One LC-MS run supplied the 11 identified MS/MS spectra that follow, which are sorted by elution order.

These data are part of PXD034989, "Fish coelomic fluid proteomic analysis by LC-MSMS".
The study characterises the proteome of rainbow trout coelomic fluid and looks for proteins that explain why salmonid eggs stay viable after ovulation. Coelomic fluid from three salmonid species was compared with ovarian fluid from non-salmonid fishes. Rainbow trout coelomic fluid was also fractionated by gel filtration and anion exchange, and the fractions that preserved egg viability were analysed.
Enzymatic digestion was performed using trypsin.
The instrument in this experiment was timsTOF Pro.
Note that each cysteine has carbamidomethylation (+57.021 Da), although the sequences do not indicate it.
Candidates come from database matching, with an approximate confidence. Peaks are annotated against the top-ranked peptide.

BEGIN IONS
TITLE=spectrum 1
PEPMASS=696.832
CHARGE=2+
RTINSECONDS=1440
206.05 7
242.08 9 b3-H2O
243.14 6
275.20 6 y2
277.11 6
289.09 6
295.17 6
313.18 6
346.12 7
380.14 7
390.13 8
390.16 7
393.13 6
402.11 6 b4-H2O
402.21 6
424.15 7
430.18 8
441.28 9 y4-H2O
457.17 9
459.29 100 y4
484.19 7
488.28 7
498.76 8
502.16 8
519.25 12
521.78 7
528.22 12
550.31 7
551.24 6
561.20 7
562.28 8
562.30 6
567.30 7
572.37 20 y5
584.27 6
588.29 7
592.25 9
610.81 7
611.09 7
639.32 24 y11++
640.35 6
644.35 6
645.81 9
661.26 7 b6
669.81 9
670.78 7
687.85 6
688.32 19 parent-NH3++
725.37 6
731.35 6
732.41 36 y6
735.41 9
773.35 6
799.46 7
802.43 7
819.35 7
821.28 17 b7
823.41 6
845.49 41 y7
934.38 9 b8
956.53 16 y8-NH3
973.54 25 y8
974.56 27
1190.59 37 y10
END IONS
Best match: DSGCQLCLPSKK
Reliability: very strong
Alternatives: n/a

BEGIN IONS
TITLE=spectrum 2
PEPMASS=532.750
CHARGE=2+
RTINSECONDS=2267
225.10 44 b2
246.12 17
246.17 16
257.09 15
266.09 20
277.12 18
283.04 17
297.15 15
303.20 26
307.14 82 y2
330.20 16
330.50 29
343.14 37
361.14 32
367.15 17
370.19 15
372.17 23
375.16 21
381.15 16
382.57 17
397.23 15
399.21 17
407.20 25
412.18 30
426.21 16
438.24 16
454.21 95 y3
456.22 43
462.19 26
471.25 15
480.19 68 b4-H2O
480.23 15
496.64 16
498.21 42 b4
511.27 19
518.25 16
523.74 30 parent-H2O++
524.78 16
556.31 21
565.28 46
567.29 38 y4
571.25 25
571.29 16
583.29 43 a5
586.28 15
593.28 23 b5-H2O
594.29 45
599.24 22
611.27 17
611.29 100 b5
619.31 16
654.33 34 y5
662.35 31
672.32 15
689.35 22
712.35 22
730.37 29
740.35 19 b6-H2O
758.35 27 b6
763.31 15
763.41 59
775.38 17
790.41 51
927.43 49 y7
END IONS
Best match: HSWSLFCK
Reliability: very strong
Alternatives: n/a

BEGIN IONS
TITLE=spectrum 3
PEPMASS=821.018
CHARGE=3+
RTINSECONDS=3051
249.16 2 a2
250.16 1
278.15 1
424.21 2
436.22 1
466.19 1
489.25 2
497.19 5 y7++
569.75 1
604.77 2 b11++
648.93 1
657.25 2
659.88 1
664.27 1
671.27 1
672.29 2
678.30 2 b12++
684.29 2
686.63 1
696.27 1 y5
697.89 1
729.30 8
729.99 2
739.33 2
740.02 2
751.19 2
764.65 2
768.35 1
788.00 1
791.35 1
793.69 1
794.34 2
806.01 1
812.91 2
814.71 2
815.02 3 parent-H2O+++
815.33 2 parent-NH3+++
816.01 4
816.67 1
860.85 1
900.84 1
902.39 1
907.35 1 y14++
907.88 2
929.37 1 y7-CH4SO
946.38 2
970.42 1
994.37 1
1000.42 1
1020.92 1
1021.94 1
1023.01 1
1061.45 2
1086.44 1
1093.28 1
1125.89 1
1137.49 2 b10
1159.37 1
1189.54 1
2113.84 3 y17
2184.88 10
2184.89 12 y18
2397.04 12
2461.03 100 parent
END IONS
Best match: YIADGKDCVDAFLHCCNQM(+15.99)K
Reliability: strong
Alternatives: n/a

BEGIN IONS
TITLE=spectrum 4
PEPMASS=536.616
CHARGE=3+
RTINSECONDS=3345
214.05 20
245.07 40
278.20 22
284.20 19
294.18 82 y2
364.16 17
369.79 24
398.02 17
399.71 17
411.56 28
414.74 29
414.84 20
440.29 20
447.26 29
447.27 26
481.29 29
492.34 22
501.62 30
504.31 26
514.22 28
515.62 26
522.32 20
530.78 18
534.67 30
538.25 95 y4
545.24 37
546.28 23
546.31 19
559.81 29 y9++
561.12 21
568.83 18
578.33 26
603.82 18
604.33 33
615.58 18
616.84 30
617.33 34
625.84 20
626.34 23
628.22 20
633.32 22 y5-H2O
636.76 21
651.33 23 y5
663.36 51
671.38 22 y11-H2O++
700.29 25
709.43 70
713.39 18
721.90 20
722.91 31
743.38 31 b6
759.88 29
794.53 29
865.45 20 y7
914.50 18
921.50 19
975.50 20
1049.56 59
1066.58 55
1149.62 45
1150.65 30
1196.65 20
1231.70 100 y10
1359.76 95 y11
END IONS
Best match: TM(+15.99)QLRPTLIEDFK
Reliability: very strong
Alternatives: n/a

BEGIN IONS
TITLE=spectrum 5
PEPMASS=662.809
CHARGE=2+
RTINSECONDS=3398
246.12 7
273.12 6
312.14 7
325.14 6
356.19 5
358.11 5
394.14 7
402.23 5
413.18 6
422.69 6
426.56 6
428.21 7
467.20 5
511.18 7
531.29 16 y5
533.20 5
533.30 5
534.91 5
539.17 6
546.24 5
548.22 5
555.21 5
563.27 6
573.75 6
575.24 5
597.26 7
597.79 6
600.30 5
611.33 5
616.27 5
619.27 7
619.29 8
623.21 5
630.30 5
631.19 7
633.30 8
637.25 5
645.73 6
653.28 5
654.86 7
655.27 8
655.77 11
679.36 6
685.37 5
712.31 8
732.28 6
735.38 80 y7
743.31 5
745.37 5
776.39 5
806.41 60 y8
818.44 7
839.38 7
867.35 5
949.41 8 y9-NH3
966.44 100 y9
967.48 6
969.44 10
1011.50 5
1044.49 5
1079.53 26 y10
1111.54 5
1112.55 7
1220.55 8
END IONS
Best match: NMLCAGFIEGGR
Reliability: strong
Alternatives: n/a

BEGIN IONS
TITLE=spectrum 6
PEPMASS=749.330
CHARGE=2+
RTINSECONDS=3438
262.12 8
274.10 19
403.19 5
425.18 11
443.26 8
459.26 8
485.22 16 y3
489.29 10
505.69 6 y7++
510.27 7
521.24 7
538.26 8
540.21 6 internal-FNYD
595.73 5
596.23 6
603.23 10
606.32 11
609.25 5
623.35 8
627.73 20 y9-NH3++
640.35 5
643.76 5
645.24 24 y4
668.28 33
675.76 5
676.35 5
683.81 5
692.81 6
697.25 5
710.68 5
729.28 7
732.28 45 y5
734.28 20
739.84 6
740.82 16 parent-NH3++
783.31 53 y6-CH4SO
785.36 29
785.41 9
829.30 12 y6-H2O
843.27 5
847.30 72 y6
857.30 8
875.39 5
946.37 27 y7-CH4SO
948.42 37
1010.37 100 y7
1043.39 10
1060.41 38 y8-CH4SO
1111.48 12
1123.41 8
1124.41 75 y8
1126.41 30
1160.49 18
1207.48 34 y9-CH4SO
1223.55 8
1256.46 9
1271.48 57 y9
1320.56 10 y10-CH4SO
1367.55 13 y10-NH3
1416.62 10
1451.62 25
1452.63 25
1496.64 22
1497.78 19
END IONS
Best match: LLFNYDSCYM(+15.99)R
Reliability: very strong
Alternatives: n/a

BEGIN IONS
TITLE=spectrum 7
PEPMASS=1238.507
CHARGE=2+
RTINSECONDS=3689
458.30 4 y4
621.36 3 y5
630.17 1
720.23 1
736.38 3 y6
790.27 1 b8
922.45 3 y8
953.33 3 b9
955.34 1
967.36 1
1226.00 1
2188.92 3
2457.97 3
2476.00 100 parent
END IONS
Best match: GCAEGDEAYTSYYSDADYPITK
Reliability: strong
Alternatives: n/a

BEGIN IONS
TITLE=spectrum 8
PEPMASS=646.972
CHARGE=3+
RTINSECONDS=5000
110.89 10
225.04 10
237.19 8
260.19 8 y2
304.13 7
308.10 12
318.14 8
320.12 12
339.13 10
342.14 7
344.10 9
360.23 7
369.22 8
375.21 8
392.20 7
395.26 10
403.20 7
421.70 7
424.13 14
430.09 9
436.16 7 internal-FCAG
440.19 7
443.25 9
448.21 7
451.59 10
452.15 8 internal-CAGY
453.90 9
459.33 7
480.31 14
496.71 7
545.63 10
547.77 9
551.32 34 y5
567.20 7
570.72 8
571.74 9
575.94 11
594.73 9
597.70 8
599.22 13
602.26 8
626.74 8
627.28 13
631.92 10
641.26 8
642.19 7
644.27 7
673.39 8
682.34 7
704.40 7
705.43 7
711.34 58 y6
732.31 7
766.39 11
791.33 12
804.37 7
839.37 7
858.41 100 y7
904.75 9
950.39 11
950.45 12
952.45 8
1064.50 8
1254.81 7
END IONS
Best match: VYSSLLDDGMFCAGYLK
Reliability: strong
Alternatives: n/a

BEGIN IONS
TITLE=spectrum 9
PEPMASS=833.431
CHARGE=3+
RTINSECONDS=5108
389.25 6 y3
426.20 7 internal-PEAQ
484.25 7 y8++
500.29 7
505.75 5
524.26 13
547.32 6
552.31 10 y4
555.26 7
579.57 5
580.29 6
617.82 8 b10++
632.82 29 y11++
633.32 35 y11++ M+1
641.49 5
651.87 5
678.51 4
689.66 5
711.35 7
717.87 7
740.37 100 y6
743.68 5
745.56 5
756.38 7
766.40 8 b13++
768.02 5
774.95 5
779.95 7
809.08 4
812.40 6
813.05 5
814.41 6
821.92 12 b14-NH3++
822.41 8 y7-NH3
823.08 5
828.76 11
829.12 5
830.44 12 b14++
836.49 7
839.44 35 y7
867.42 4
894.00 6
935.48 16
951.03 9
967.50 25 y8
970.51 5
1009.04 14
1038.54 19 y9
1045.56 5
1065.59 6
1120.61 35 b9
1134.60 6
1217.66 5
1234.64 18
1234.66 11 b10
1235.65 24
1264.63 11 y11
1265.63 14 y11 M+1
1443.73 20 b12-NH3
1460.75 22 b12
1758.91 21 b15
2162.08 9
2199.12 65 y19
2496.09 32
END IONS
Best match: WILELSHQLNPEAQVGMYTLR
Reliability: strong
Alternatives: n/a

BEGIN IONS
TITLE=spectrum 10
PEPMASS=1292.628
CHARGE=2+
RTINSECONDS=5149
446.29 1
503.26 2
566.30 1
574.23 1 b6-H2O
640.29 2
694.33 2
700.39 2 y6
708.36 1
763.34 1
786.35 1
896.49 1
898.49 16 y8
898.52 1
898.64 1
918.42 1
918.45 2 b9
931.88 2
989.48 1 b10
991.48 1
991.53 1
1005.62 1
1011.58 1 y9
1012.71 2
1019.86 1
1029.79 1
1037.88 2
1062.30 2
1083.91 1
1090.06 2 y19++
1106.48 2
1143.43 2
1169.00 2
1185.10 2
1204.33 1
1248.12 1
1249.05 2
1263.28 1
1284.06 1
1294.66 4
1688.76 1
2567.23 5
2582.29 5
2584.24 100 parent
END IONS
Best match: GSTCVSVQVACFYNIPTPIEVSR
Reliability: strong
Alternatives: n/a

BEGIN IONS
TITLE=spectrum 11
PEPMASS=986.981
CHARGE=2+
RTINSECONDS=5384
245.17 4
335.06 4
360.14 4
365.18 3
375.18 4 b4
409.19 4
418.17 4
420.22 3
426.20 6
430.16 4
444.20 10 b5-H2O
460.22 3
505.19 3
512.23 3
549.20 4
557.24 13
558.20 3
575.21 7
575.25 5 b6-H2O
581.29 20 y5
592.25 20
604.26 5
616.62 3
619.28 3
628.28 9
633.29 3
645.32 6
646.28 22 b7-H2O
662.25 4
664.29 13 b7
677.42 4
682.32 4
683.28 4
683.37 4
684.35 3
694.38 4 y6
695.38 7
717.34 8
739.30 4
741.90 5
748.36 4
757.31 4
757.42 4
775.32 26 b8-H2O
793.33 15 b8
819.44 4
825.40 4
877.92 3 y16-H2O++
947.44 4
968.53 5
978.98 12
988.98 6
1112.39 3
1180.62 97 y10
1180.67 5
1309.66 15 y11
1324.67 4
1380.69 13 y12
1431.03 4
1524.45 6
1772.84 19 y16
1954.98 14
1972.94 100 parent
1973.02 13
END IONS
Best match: SLSSSMAEPEFLLTDFAK
Reliability: strong
Alternatives: n/a